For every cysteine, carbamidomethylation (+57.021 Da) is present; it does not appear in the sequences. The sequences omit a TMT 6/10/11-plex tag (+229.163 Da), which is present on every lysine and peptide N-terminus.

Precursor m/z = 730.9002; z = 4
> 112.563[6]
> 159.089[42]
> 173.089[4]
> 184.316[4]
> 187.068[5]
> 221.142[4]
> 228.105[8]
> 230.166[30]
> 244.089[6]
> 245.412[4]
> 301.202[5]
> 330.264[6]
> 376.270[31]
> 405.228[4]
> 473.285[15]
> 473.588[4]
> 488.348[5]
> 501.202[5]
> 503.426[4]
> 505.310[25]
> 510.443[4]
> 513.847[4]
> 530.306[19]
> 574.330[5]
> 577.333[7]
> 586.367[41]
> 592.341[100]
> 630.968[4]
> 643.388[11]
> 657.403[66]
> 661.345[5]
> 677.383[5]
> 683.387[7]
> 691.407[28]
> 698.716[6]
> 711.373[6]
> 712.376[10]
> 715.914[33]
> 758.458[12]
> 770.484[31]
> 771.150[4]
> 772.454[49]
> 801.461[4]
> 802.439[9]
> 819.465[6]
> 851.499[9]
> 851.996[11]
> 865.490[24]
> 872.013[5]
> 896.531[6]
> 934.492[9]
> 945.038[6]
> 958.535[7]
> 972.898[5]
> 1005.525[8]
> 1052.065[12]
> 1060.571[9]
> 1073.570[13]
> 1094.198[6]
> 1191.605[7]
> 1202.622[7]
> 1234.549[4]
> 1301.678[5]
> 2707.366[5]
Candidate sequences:
1) ATALAIMGDKLWWADQVSEK [99%]
Theoretical neutral mass: 2919.6137 Da
Matched intensity: 76%
Bond coverage: 16 of 19
From protein: Prolow-density lipoprotein receptor-related protein 1 (Lrp1, Q91ZX7)
Residues: 1790-1809
Species: Mus musculus
Precursor neutral mass: 2919.572 Da
Residues whose order the peaks leave open: T2-A3, M7-D9
Fragment matches: 592.34 is y3; 657.40 is b5; 772.45 is b11++; 159.09 is immonium W; 586.37 is b4; 715.91 is b10++; 770.48 is b6; 376.27 is y1; 230.17 is whole tag; 691.41 is y4; 505.31 is y2; 865.49 is b12++; 530.31 is internal-GDK; 473.29 is b3; 1073.57 is b9; 643.39 is internal-GDKL; 802.44 is y5-NH3; 934.49 is y6; 1005.53 is y7; 958.54 is b13++; 1191.61 is y8; 819.47 is y5; 244.09 is internal-DQ; 574.33 is y3-H2O; 661.35 is internal-MGDK; 301.20 is b1; 1301.68 is y19-H2O++; 187.07 is internal-AD; 501.20 is internal-WADQ; 173.09 is internal-TA; 801.46 is y5-H2O

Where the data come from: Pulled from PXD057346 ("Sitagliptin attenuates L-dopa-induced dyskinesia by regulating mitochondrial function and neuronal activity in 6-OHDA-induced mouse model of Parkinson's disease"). This one is from Mus musculus. Sample conditions: run type: fraction series; material: striatum; mixed conditions: vehicle + L-dopa and sitagliptin + L-dopa; fraction: fraction 01. Proteins were digested with trypsin. Mass spectrometer: Orbitrap Exploris 240. Fragmentation method: HCD.